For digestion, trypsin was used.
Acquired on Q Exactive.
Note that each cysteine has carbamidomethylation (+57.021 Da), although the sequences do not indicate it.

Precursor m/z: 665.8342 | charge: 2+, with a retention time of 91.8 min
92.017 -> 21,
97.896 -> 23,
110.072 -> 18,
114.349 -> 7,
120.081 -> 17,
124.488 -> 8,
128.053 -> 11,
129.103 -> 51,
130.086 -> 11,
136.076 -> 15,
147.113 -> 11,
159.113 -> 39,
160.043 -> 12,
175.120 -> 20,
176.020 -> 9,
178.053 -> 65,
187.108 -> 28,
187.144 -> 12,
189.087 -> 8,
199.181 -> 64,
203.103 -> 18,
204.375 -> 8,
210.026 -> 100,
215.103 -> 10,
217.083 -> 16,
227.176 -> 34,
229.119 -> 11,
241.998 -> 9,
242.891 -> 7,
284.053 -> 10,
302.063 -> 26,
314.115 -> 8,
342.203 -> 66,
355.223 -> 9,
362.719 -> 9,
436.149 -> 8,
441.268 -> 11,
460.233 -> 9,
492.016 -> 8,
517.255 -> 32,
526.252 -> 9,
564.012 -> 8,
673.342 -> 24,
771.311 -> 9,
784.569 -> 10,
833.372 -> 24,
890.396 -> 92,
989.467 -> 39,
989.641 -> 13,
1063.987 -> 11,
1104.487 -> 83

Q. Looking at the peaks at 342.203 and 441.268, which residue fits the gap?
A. A difference of 99.065 is observed; it matches valine (V), residue mass 99.068.

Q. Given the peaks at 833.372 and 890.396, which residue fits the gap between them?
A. Taking the difference yields 57.024, in agreement with glycine (G), residue mass 57.021.

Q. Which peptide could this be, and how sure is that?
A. ILDVGCGVGGPMR 99%

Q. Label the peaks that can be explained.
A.
| m/z | ion |
|---|---|
| 175.12 | y1 |
| 460.23 | y4 |
| 517.26 | y5 |
| 673.34 | y7 |
| 833.37 | y8 |
| 890.40 | y9 |
| 989.47 | y10 |
| 1104.49 | y11 |
| 227.18 | b2 |
| 342.20 | b3 |
| 441.27 | b4 |
| 199.18 | a2 |
| 187.11 | int(DV-CO) |
| 215.10 | int(DV) |
| 229.12 | int(LD) |

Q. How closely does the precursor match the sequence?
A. The m/z calculates to 665.8339, so the error is +0.4 ppm.

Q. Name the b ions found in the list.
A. b2, b3 and b4.

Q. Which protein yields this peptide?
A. 24-methylenesterol C-methyltransferase 2 (SMT2, Q39227), residues 127 to 139; the same sequence is also encoded elsewhere (other genes: 1).